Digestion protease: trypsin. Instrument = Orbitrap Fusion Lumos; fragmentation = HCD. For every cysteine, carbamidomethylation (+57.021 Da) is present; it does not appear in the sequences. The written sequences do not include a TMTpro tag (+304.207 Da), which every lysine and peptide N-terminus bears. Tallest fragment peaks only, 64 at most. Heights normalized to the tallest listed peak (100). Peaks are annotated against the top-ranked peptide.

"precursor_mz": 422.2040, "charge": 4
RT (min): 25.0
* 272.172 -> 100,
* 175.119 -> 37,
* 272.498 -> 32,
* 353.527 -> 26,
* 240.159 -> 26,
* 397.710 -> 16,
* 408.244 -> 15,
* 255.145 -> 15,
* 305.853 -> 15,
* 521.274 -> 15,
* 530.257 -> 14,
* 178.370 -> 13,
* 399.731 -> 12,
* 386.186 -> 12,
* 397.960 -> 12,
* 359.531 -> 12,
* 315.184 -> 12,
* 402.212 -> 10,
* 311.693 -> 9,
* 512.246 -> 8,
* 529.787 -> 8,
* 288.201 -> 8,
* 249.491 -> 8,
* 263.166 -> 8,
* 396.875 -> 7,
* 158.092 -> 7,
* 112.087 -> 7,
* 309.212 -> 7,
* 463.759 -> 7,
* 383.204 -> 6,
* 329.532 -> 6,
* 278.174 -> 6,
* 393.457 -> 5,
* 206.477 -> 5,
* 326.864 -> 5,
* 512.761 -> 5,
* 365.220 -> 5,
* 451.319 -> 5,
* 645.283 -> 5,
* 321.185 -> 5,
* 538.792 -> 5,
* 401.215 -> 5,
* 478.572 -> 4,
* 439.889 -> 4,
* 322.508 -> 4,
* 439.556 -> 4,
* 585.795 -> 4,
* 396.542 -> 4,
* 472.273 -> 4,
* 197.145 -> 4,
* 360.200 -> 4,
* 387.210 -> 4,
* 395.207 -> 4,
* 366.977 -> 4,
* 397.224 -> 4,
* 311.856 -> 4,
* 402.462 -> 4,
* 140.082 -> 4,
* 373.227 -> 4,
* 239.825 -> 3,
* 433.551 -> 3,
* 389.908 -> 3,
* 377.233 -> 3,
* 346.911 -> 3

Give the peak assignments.
  175.119 y1
  272.172 y2
  401.215 y3
  530.257 y4
  645.283 y5
  309.212 b2++
  206.477 b2+++
  249.491 b3+++
  386.186 b6+++
  158.092 y1-NH3
  255.145 y2-NH3
  383.204 y3-H2O
  512.246 y4-H2O
  365.220 b3-NH3++
  408.244 b4-H3PO4++
  472.273 b5-H3PO4++
  529.787 b6-H3PO4++
  397.710 precursor-H3PO4++++
  112.087 R-NH3 immonium
  397.960 precursor-H3PO4++++ 13C

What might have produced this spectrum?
{"RRES[Phospho]QDEEPR": "99%"}

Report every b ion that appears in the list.
b2, b3 and b6.

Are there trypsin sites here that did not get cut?
Count: 2. Location: after R1 and R2.

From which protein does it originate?
Epidermal growth factor receptor kinase substrate 8-like protein 2 (Eps8l2, Q99K30), residues 239 to 248.